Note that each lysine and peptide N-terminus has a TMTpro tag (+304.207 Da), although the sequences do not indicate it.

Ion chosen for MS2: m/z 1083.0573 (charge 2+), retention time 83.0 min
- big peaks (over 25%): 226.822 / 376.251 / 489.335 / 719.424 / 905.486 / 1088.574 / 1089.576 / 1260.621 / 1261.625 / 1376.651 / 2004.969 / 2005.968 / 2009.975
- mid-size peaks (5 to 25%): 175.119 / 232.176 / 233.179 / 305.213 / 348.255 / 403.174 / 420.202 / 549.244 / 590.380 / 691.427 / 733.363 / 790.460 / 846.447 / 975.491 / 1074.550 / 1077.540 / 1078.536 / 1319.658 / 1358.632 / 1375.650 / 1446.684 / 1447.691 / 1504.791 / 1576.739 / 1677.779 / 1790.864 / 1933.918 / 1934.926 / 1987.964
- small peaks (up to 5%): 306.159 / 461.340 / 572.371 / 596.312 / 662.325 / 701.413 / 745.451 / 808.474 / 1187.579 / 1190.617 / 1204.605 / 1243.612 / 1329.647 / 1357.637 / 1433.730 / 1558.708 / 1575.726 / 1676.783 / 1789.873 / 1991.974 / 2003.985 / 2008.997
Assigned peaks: 175.119: y1 +R | 306.159: y2 +M | 420.202: y3 +N | 549.244: y4 +E | 662.325: y5 +I | 733.363: y6 +A | 846.447: y7 +L | 975.491: y8 +E | 1088.574: y9 +I | 1260.621: y11 +GD | 1375.650: y12 +N[Deamidated] | 1446.684: y13 +A | 1575.726: y14 +E | 1676.783: y15 +T | 1789.873: y16 +L | 376.251: b1 +A | 489.335: b2 +L | 590.380: b3 +T | 719.424: b4 +E | 790.460: b5 +A | 905.486: b6 +N[Deamidated] | 1077.540: b8 +GD | 1190.617: b9 +I | 1319.658: b10 +E | 403.174: y3-NH3 | 1357.637: y12-H2O | 1358.632: y12-NH3 | 1558.708: y14-NH3 | 572.371: b3-H2O | 701.413: b4-H2O | 348.255: a1 | 461.340: a2 | 691.427: a4 | 1074.550: precursor-NH3 2+ | 305.213: intact tag | 1078.536: b8 iso1 | 1089.576: y9 iso1 | 1261.625: y11 iso1 | 1376.651: y12 iso1
Interpretation: ALTEAN[Deamidated]GDIELAIENMR, probability 99%
Mods: deamidation on N6 | Formula: C85[13C]7H154N22[15N]2O33S | Error: -0.3 ppm | Matched intensity: 67% | Backbone bonds with an ion: 15 of 16 | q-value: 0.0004 | Observed mass: 2164.100 Da | Order taken from the database: G7-D8

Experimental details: enzyme=trypsin. Run on Orbitrap Fusion Lumos.